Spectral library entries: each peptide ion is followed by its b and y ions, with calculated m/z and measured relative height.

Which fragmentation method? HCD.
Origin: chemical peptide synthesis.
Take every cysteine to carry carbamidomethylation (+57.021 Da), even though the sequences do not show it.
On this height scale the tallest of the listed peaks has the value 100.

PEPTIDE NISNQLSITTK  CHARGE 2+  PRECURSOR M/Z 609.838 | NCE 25
147.113	1	y1+
228.134	29	b2+
248.160	3	y2+
315.166	4	b3+
349.208	9	y3+
429.209	1	b4+
452.759	1	y8++
462.292	3	y4+
496.275	2	y9++
549.324	10	y5+
552.817	14	y10++
557.268	3	b5+
662.408	9	y6+
670.352	2	b6+
757.384	1	b7+
790.467	6	y7+
870.468	1	b8+
904.510	13	y8+
971.516	1	b9+
991.542	100	y9+
1104.626	1	y10+

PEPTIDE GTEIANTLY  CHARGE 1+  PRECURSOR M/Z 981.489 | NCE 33
159.076	20	b2+
182.081	9	y1+
288.119	100	b3+
295.165	17	y2+
401.203	45	b4+
472.240	25	b5+
586.283	9	b6+
687.331	16	b7+

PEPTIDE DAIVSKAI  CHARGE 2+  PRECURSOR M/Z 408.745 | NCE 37
132.102	17	y1+
187.071	91	b2+
203.139	13	y2+
259.171	3	y5++
300.155	27	b3+
315.713	1	y6++
331.234	74	y3+
399.224	2	b4+
418.266	100	y4+
486.256	1	b5+
517.334	58	y5+
630.419	6	y6+
685.388	1	b7+

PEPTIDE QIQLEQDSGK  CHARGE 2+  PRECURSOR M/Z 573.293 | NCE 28
147.113	14	y1+
204.134	14	y2+
242.150	48	b2+
291.166	41	y3+
332.151	2	y6++
370.208	15	b3+
388.693	3	y7++
406.193	30	y4+
452.722	19	y8++
483.293	3	b4+
509.264	4	y9++
534.252	55	y5+
612.335	2	b5+
663.294	100	y6+
776.378	93	y7+
855.421	1	b7+
904.437	74	y8+
999.474	3	b9+
1017.521	6	y9+

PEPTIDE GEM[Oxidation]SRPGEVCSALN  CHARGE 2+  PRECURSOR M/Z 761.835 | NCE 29
133.061	71	y1+
187.071	7	b2+
246.145	66	y2+
334.107	7	b3+
480.216	18	b9++
560.232	20	b10++
564.245	8	y5+
577.240	52	b5+
603.748	28	b11++
639.266	100	b12++
695.808	50	b13++
860.357	29	b8+
946.430	15	y9+
959.425	35	b9+
1119.456	16	b10+
1206.488	14	b11+
1277.525	97	b12+
1390.609	11	b13+

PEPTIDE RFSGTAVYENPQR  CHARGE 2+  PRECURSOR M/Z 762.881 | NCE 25
175.119	62	y1+
400.230	21	y3+
514.273	100	y4+
620.315	9	b6+
719.383	25	b7+
806.379	9	y6+
882.447	12	b8+
905.448	7	y7+
1011.489	89	b9+
1125.532	43	b10+
1221.586	8	y11+
1350.644	21	b12+
1368.654	32	y12+

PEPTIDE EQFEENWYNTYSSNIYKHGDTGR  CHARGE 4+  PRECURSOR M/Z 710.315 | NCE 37
175.119	16	y1+
258.108	32	b2+
321.651	13	y6++
333.188	99	y3+
385.699	5	y7++
405.177	10	b3+
467.230	9	y8++
505.237	67	y5+
534.219	10	b4+
580.794	6	y10++
624.310	18	y11++
642.295	100	y6+
667.826	42	y12++
749.358	32	y13++
770.390	49	y7+
799.882	18	y14++
856.903	21	y15++
933.454	87	y8+
938.435	9	y16++
1046.538	12	y9+
1160.581	12	y10+
1247.613	13	y11+
1334.645	16	y12+

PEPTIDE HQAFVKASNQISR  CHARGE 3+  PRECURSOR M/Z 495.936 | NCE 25
175.119	5	y1+
262.151	9	y2+
266.125	35	b2+
309.172	2	y5++
337.162	5	b3+
352.688	1	y6++
356.200	1	b6++
375.235	12	y3+
388.206	4	y7++
391.719	17	b7++
435.235	6	b8++
452.254	16	y8++
492.257	5	b9++
501.788	10	y9++
503.294	15	y4+
556.286	2	b10++
575.322	12	y10++
583.299	32	b5+
610.841	100	y11++
612.828	2	b11++
617.337	14	y5+
656.344	2	b12++
674.870	76	y12++
704.369	35	y6+
711.394	7	b6+
775.406	42	y7+
903.501	9	y8+
1002.569	2	y9+
1149.637	1	y10+

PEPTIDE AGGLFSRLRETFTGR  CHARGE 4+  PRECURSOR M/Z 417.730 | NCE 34
129.066	4	b2+
175.119	3	y1+
186.087	1	b3+
232.140	1	y2+
240.632	1	y4++
333.188	2	y3+
379.216	1	y9+++
408.227	1	y10+++
433.728	1	y7++
445.910	1	b12+++
446.240	1	b5+
457.249	6	y11+++
480.257	3	y4+
490.270	3	y8++
494.944	4	y12+++
498.600	1	b14+++
513.951	30	y13+++
532.958	100	y14+++
544.304	1	b10++
568.320	1	y9++
581.304	4	y5+
594.828	1	b11++
611.836	1	y10++
668.362	2	b12++
685.370	1	y11++
710.347	2	y6+
1188.648	1	b11+